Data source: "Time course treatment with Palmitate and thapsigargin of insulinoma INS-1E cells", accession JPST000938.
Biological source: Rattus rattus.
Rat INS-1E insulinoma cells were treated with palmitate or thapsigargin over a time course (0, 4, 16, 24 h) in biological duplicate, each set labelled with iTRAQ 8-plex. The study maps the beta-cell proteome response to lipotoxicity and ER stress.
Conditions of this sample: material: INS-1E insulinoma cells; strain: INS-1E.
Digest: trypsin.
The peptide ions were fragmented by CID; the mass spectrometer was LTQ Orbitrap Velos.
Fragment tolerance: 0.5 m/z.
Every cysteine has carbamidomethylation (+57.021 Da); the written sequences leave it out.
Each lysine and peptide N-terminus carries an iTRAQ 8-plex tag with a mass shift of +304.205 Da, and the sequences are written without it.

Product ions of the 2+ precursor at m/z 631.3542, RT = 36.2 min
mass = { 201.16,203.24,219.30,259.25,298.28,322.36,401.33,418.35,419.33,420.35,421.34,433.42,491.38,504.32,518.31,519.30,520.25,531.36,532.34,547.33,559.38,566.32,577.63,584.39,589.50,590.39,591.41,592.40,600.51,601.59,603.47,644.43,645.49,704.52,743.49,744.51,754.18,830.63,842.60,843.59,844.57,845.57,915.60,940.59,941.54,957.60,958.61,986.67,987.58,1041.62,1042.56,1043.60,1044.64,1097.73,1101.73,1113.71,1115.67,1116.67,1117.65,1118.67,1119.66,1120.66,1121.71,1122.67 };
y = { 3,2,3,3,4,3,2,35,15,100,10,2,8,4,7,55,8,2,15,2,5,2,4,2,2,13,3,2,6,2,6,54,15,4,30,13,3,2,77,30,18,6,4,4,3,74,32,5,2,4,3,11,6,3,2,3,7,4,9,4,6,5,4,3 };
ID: DVVPEAATR, probability 99%
Modifications: only the fixed ones | Elemental formula: C47[13C]7H92N15[15N]O18 | Calculated mass: 1260.6981 Da | Matched intensity: 64% | Backbone bonds with an ion: 7 of 8 | From protein: Dolichyl-phosphate-mannose--protein mannosyltransferase (Pomt2, A0A9K3Y6U6) | Neutral mass: 1260.694 Da | Order not fixed by the main ion series: T8-R9
Ion assignments:
b1: 420.35
y8: 842.60
b2: 519.30
y6: 644.43
y4: 418.35
y8 M+1: 843.59
y7: 743.49
b5: 844.57
y6 M+1: 645.49
a3: 590.39
y7 M+1: 744.51
b1 M+1: 421.34
a2: 491.38
b2 M+1: 520.25
b5 M+1: 845.57
b3-H2O: 600.51
b7: 986.67
b6: 915.60
y2-NH3: 259.25
y4-NH3: 401.33
b7 M+1: 987.58
y5: 547.33
b3-H2O M+1: 601.59